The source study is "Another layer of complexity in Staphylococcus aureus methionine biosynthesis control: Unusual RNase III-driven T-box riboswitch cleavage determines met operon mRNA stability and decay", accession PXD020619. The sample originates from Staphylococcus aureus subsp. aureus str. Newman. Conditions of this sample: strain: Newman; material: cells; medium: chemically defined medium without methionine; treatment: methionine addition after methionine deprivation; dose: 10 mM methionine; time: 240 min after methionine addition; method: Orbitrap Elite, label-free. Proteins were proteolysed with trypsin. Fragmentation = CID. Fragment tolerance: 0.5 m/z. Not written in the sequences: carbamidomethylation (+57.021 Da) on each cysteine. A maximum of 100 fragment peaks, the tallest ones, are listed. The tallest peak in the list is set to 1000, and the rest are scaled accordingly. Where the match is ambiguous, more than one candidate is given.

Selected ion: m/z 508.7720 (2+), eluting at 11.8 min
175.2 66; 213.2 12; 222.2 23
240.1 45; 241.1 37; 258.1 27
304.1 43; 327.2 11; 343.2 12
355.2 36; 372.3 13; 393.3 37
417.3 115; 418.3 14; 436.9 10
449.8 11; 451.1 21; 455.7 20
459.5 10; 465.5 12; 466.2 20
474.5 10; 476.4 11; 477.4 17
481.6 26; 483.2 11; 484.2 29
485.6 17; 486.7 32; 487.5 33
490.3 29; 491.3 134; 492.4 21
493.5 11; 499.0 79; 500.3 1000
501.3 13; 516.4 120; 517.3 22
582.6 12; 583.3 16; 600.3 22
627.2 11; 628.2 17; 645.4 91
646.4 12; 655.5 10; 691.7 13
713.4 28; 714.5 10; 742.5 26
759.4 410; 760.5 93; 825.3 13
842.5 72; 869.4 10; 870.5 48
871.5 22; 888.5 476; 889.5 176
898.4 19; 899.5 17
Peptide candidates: {"KENEVIER": "99%"}
Modified residues: none
Error: -0.4 ppm
Backbone bonds with an ion: 7 of 7
Protein's organism: Staphylococcus aureus
Measured neutral mass: 1015.529 Da
Order not fixed by the main ion series: none
Ion assignments:
ion	m/z
y1	175.2
b2-H2O	240.1
b2	258.1
y2	304.1
b3-NH3	355.2
y3	417.3
y3 iso1	418.3
b4-NH3	484.2
y4	516.4
y4 iso1	517.3
b5	600.3
y5	645.4
y5 iso1	646.4
b6	713.4
b6 iso1	714.5
y6-NH3	742.5
y6	759.4
y6 iso1	760.5
b7	842.5
y7-H2O	870.5
y7	888.5
y7 iso1	889.5